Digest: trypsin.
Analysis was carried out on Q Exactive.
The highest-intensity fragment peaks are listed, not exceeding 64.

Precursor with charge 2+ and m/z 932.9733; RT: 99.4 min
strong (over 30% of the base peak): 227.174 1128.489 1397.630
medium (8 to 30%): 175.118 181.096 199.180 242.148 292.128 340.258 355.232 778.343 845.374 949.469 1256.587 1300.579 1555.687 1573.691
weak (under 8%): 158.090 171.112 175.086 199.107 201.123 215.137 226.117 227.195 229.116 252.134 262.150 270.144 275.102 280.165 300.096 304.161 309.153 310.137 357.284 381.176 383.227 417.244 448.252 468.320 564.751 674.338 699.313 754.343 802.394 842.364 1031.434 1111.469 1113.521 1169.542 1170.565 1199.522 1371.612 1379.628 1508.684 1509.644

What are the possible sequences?
1. LLIQPTAPGEGYSFESR: high, 99%

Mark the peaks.
158.09 y1-NH3 | 171.11 internal PT-CO | 175.12 y1 | 181.10 internal PT-H2O | 199.11 internal PT | 199.18 a2 | 226.12 internal QP | 227.17 b2 | 242.15 internal IQ | 252.13 internal PTA-H2O | 262.15 y2 | 270.14 internal PTA | 340.26 b3 | 355.23 internal LIQ | 468.32 b4 | 564.75 y10 2+ | 699.31 y13 2+ | 754.34 y14-H2O 2+ | 845.37 y7 | 1031.43 y9 | 1111.47 y10-NH3 | 1128.49 y10 | 1199.52 y11 | 1300.58 y12 | 1379.63 y13-H2O | 1397.63 y13

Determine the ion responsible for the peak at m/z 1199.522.
The ion y11 gives the peak at m/z 1199.522; it corresponds to the last 11 residues (APGEGYSFESR), charge 1+.

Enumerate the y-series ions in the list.
y1, y2, y7, y9, y10, y11, y12 and y13.

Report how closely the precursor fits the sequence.
That is an error of -2.5 ppm, since the calculated m/z is 932.9756.